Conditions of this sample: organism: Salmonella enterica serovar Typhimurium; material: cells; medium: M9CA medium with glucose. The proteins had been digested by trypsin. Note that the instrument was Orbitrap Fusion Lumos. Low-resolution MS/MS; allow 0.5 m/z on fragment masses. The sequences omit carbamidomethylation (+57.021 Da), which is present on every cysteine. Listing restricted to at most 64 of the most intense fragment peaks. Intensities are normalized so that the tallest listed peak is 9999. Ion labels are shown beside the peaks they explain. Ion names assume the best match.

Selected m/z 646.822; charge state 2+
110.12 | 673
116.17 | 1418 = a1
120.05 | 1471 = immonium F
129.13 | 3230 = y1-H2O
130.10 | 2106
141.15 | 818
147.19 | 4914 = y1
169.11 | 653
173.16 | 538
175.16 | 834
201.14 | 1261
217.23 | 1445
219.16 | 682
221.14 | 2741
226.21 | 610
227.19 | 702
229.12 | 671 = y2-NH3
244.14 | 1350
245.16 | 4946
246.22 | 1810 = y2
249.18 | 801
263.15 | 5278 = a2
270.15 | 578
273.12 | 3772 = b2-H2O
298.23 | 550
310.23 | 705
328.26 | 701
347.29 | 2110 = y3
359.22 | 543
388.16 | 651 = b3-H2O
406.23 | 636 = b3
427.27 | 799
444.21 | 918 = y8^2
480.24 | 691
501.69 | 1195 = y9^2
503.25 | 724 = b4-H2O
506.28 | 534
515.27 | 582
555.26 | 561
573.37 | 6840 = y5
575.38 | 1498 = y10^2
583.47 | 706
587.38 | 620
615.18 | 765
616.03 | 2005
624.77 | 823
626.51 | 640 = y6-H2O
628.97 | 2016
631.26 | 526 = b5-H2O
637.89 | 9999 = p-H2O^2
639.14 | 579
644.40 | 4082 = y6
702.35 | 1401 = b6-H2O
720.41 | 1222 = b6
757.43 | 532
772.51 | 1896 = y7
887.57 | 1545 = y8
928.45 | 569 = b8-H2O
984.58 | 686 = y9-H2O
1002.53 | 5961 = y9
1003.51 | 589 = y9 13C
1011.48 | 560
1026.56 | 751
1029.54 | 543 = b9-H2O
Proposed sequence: [+42.0106]-TFDDKAPETVK
Match confidence: very likely, 90%
Next best: none
Modifications: acetylation on the N-terminus | Elemental formula: C57H89N13O21 | Share of listed intensity explained: 65% | Bond coverage: 9 of 10 | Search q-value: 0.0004